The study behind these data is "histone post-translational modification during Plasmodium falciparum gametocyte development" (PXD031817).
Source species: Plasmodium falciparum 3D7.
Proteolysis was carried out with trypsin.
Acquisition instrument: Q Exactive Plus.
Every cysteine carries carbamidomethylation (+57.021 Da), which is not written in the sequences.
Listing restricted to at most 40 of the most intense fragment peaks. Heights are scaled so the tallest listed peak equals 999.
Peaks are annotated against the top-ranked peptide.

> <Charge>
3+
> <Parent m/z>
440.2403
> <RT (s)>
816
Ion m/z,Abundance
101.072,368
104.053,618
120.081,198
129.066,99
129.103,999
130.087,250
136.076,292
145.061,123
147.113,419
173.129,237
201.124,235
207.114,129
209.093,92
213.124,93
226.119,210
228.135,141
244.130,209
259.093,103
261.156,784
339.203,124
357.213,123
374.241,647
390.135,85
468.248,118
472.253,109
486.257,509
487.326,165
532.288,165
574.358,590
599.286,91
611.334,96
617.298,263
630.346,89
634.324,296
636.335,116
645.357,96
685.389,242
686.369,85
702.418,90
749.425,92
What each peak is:
| m/z | ion |
|---|---|
| 147.11 | y1 +K |
| 261.16 | y2 +N |
| 374.24 | y3 +I |
| 487.33 | y4 +I |
| 574.36 | y5 +S |
| 702.42 | y6 +Q |
| 357.21 | b3 +KVE |
| 486.26 | b4 +E |
| 617.30 | b5 +M |
| 129.10 | y1-H2O |
| 130.09 | y1-NH3 |
| 244.13 | y2-NH3 |
| 685.39 | y6-NH3 |
| 339.20 | b3-H2O |
| 468.25 | b4-H2O |
| 599.29 | b5-H2O |
| 173.13 | internal SI-CO |
| 201.12 | internal SI |
| 228.14 | internal IN |
| 259.09 | internal EE |
| 390.14 | internal EEM |
| 101.07 | imm. Q |
| 104.05 | imm. M |
Interpretation: KVEEMQSIINK [99%]
Molecular formula: C56H99N15O19S; Calculated mass: 1317.6962 Da; Error: +2.1 ppm; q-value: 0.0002; Protein match: Uncharacterized protein (PF3D7_1319800, Q8IEB8); Residues whose order the peaks leave open: K1-E3